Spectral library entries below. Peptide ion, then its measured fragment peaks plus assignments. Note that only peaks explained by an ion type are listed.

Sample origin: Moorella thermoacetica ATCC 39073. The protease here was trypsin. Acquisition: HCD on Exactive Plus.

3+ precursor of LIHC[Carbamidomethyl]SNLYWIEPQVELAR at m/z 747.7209
159.091 <440> = imm. W / 175.119 <133> = y1 / 199.180 <34> = a2 / 200.140 <24> = internal NL-CO / 201.123 <80> = internal VE-CO /
215.139 <37> = internal IE-CO / 226.118 <89> = internal PQ / 228.133 <25> = internal NL / 229.117 <49> = internal VE / 243.133 <45> = internal IE /
246.156 <37> = y2 / 272.175 <92> = internal WI-CO / 300.171 <43> = internal WI / 325.186 <30> = internal PQV / 350.150 <41> = internal YW /
359.240 <70> = y3 / 364.233 <44> = b3 / 398.223 <35> = y7-NH3(2+) / 406.734 <186> = y7(2+) / 454.227 <29> = internal EPQV /
488.283 <92> = y4 / 524.266 <25> = b4 / 587.351 <130> = y5 / 594.286 <51> = b9(2+) / 698.387 <35> = y6-NH3 /
715.411 <75> = y6 / 725.336 <106> = b6 / 795.440 <37> = y7-NH3 / 810.424 <35> = a7 / 812.461 <999> = y7 /
838.422 <241> = b7 / 923.495 <72> = y8-H2O / 941.503 <344> = y8 / 973.495 <49> = a8 / 984.462 <28> = b8-NH3 /
1001.486 <328> = b8 / 1054.588 <197> = y9 / 1159.564 <34> = a9 / 1187.563 <145> = b9 / 1240.672 <93> = y10 /
1300.652 <30> = b10 / 1429.693 <27> = b11
Match probability: 99%

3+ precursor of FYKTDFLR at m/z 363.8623
84.081 <143> = imm. K-NH3 / 86.097 <161> = imm. L/I / 88.039 <15> = imm. D / 120.081 <999> = imm. F / 136.075 <168> = imm. Y /
158.092 <12> = y1-NH3 / 175.119 <83> = y1 / 230.150 <24> = internal KT / 271.175 <14> = y2-NH3 / 283.143 <37> = a2 /
288.202 <53> = y2 / 292.164 <52> = internal YK / 381.711 <32> = y6-NH3(2+) / 390.222 <57> = y6(2+) / 435.270 <107> = y3 /
462.747 <20> = y7-H2O(2+) / 471.754 <26> = y7(2+) / 550.297 <59> = y4 / 633.332 <27> = y5-H2O / 651.344 <267> = y5 /
779.433 <22> = y6
Match probability: 99%